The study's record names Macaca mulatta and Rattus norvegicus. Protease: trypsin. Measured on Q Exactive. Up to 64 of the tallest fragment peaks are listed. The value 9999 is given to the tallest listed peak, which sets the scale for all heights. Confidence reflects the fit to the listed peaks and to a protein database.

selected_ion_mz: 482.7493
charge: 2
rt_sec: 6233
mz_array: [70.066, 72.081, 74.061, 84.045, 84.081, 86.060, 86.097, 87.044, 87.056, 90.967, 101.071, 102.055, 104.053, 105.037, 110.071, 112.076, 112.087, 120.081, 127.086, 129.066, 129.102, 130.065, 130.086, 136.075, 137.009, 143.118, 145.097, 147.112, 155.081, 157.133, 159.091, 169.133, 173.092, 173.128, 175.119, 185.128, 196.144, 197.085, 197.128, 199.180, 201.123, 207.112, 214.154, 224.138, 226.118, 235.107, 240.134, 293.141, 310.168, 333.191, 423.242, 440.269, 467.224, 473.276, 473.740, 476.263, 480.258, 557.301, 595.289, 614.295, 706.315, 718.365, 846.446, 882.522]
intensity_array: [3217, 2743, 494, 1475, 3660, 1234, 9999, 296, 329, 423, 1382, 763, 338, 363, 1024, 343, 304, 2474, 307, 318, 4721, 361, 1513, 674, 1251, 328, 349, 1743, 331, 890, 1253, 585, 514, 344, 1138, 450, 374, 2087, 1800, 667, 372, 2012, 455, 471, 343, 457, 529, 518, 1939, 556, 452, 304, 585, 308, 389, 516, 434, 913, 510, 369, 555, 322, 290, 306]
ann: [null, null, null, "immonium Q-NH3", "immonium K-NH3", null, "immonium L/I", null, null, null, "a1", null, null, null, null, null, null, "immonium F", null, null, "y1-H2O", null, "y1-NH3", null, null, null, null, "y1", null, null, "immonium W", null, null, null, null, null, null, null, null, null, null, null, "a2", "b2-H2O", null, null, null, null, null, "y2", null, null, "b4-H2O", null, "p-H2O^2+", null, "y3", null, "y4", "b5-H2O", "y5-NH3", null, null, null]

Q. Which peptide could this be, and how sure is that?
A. QLQDFWK
Probability: 0.98

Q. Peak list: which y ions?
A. y1, y2, y3 and y4.

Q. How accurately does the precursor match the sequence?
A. Referenced to the computed m/z of 482.7480, the error is +2.7 ppm.